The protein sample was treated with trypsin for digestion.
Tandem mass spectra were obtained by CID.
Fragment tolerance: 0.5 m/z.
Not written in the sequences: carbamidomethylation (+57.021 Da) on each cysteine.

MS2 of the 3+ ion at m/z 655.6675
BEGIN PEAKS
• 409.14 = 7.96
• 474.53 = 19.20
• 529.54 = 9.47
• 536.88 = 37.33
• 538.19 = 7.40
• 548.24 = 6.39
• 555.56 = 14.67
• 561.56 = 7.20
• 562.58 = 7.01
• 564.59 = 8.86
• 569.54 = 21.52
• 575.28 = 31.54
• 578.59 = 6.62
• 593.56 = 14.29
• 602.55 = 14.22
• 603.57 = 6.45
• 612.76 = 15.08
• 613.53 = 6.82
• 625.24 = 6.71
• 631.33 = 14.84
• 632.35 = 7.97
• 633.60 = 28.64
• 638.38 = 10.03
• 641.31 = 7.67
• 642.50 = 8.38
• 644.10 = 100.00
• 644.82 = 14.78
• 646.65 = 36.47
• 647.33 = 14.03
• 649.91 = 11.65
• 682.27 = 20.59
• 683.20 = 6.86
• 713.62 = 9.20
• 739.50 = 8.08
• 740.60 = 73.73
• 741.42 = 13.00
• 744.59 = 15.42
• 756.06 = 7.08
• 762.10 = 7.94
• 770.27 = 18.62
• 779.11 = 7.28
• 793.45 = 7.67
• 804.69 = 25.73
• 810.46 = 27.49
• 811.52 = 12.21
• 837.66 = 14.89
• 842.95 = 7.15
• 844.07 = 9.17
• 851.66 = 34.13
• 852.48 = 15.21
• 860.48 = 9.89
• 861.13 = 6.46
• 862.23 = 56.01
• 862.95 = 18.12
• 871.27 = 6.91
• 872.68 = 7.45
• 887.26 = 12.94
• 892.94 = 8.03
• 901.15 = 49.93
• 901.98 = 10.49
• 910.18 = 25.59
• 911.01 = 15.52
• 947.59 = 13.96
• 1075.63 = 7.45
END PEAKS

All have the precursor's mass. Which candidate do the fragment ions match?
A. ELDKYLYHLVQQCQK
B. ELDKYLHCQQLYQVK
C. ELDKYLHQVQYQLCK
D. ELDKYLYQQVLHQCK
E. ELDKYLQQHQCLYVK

E fits best.

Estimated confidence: 0.99
Explained peaks: 409.14 -> y3 | 682.27 -> y5 | 810.46 -> y6 | 947.59 -> y7 | 474.53 -> y7++ | 1075.63 -> y8 | 538.19 -> y8++ | 602.55 -> y9++ | 740.60 -> y11++ | 804.69 -> y12++ | 536.88 -> y12+++ | 862.23 -> y13++ | 575.28 -> y13+++ | 578.59 -> b9++ | 642.50 -> b10++ | 779.11 -> b12++ | 860.48 -> b13++ | 910.18 -> b14++ | 793.45 -> y6-NH3 | 631.33 -> b5-H2O | 851.66 -> b13-H2O++ | 901.15 -> b14-H2O++ | 683.20 -> y5 isotope | 811.52 -> y6 isotope